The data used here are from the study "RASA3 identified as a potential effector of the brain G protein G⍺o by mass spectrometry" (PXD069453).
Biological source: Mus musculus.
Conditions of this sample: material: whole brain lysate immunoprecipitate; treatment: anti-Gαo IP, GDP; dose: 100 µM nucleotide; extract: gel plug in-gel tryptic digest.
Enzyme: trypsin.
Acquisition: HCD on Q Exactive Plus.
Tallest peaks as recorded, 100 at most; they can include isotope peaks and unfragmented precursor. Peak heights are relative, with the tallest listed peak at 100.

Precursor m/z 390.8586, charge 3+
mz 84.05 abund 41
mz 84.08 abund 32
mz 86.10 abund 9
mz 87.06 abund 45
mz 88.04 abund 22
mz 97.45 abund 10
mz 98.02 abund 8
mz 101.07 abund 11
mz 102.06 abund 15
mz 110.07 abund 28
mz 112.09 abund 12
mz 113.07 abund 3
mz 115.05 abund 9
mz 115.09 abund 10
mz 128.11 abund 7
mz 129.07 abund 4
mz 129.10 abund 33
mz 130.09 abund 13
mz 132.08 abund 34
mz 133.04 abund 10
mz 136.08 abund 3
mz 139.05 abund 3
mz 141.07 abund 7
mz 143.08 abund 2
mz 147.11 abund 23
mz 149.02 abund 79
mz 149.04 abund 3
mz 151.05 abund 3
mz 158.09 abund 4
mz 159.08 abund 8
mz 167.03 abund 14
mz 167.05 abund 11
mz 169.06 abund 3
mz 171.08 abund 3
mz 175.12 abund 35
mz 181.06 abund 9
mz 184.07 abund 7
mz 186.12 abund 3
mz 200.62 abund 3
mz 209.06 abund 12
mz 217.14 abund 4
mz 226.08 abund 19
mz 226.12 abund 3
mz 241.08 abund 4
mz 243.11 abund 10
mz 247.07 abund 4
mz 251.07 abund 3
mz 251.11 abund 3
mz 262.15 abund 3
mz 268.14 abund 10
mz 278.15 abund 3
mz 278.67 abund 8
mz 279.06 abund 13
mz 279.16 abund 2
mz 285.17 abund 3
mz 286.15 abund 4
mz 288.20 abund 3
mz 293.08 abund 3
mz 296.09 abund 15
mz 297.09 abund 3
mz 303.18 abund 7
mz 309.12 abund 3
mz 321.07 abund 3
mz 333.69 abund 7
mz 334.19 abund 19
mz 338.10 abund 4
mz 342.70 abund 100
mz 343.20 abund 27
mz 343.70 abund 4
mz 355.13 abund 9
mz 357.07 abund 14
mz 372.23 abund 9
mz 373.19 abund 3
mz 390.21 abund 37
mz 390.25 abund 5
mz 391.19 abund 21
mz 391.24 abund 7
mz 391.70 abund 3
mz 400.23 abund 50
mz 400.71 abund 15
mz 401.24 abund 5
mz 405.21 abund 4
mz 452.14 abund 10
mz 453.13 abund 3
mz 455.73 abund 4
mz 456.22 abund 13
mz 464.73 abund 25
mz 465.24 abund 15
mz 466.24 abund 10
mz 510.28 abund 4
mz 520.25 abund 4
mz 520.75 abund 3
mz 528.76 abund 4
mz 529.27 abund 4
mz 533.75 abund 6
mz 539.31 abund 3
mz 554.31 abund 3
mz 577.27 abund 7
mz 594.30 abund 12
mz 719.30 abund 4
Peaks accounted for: 175.12: y1 +R, 303.18: y2 +Q, 400.23: y3 +P, 200.62: y3^2, 278.67: y4^2 +R, 342.70: y5^2 +Q, 464.73: y7^2 +ED, 528.76: y8^2 +Q, 243.11: b2 +NQ, 158.09: y1-NH3, 285.17: y2-H2O, 286.15: y2-NH3, 539.31: y4-NH3, 334.19: y5-NH3^2, 455.73: y7-H2O^2, 456.22: y7-NH3^2, 520.25: y8-NH3^2, 226.08: b2-NH3, 355.13: b3-NH3, 87.06: a1, 510.28: QRPQ internal, 84.05: imm E-H2O, 88.04: imm D, 101.07: imm Q, 102.06: imm E, 112.09: imm R-NH3, 343.20: y5^2 isotope, 343.70: y5^2 2nd isotope, 465.24: y7^2 isotope, 520.75: y8-NH3^2 isotope, 529.27: y8^2 isotope
Potential peptides:
1) NQEDQRPQR	very high, 99%
Mods: none; Elemental formula: C45H75N19O18; Theoretical neutral mass: 1169.5537 Da; Error: +0.2 ppm; Share of listed intensity explained: 44%; Cleavages seen: 7 of 8; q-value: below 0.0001; Species: Mus musculus